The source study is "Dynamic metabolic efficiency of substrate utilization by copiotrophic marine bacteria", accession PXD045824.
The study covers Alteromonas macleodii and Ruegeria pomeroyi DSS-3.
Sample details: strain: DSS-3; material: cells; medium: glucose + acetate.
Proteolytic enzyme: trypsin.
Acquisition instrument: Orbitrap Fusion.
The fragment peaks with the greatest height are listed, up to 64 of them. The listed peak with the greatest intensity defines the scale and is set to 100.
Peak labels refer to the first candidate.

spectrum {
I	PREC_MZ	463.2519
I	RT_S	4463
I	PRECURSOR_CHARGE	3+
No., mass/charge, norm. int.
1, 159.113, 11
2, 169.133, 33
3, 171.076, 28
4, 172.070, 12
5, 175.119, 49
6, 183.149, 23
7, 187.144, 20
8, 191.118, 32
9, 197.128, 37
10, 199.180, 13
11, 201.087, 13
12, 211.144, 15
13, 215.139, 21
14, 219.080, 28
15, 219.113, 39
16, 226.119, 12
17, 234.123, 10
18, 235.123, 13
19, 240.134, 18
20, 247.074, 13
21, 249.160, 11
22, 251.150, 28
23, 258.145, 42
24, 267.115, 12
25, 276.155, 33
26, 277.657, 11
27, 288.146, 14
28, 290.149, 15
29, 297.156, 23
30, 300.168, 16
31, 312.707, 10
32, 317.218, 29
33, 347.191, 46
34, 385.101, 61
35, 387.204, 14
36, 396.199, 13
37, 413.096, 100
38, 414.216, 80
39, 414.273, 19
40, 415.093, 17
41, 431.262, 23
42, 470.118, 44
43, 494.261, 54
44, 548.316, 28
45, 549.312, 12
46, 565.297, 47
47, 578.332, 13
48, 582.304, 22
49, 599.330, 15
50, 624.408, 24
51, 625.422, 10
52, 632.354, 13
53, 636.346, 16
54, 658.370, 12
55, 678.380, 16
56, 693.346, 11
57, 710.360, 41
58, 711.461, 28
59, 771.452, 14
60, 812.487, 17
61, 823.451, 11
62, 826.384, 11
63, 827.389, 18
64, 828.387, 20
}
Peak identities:
ion	m/z
a2	249.160
y2-H2O	258.145
y2	276.155
internal AFA	290.149
internal PAQ	297.156
y3	347.191
b3-H2O	396.199
b3	414.216
y4	494.261
y5	565.297
b5	582.304
y6	678.380
b6	710.360
b7	823.451
Potential peptides:
1. YLHPAQLAFAEK, probability 0.99
PTMs: none
Elemental formula: C66H98N16O17
Calculated mass: 1386.7296 Da
Precursor mass error: +3.1 ppm
Explained intensity: 29%
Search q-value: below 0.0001
Species: Ruegeria pomeroyi
Residues the ladder does not order: Y1-H3, P4-A5, E11-K12